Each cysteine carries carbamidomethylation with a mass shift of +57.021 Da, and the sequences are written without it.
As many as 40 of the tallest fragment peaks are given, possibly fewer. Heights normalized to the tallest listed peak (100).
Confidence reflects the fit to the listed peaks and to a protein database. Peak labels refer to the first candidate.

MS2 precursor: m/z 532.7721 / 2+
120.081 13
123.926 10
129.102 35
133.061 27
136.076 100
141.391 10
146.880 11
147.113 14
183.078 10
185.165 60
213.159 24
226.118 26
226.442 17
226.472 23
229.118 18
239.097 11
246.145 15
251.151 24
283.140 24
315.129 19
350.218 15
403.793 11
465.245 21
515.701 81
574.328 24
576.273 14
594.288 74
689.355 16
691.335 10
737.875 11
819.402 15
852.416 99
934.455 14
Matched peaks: 229.118: y2-NH3, 246.145: y2, 251.151: b2, 350.218: b3, 465.245: b4, 576.273: b5-H2O, 594.288: b5, 691.335: b6, 819.402: b7
Peptide matches:
#1 HLVDEPQNL | 99%
Modifications: none
Molecular formula: C46H73N13O16
Mass error: -0.2 ppm
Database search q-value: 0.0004
Neutral mass: 1063.530 Da
Termini: one end was not made by the enzyme
Order taken from the database: H1-L2, N8-L9

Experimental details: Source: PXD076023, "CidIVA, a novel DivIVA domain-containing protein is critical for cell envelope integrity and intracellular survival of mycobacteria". Protease used: trypsin. Measured on orbitrap (HCD).